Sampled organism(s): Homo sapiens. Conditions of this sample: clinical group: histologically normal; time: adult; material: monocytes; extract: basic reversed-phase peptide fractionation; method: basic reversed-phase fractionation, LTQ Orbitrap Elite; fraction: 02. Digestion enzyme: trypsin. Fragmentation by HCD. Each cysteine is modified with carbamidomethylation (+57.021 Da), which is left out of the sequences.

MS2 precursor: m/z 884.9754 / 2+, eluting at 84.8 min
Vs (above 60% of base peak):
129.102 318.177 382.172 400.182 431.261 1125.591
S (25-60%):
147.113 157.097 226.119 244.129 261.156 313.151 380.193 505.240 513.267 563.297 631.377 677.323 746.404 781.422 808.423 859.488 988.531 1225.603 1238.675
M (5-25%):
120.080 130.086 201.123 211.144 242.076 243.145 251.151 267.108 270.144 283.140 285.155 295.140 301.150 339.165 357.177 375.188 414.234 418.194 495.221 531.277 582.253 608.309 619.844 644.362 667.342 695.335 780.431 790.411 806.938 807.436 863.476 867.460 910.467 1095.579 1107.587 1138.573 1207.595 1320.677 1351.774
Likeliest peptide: [Carbamyl]-LSSSIIHEIDSILGNK
Confidence: secure, 99%
Competing matches: n/a
PTMs: carbamylation on the N-terminus
Molecular formula: C76H129N21O27
Theoretical neutral mass: 1767.9367 Da
Precursor error: -0.2 ppm
Share of listed intensity explained: 76%
Backbone bonds with an ion: 14 of 15
Protein match: Voltage-gated potassium channel subunit beta-2 (KCNAB2, Q13303)
Residues: 343-358
Taxon: Homo sapiens
What each peak is: {"a1": 129.102, "y1-NH3": 130.086, "y1": 147.113, "b1": 157.097, "internal SI": 201.123, "b2-H2O": 226.119, "y2-H2O": 243.145, "b2": 244.129, "internal IH": 251.151, "y2": 261.156, "internal HE": 267.108, "internal LGN": 285.155, "y3-NH3": 301.150, "b3-H2O": 313.151, "y3": 318.177, "internal SSSI": 375.188, "internal IHE": 380.193, "b4-H2O": 400.182, "y4-NH3": 414.234, "b4": 418.194, "y4": 431.261, "internal HEID": 495.221, "b5-H2O": 513.267, "b5": 531.277, "y10(2+)": 563.297, "y11(2+)": 619.844, "y6": 631.377, "b6": 644.362, "y7": 746.404, "b7": 781.422, "y15(2+)": 806.938, "y15(2+) M+1": 807.436, "y8": 859.488, "b8": 910.467, "y9": 988.531, "y10-H2O": 1107.587, "y10": 1125.591, "b10": 1138.573, "b11-H2O": 1207.595, "b11": 1225.603, "y11": 1238.675, "b12-H2O": 1320.677}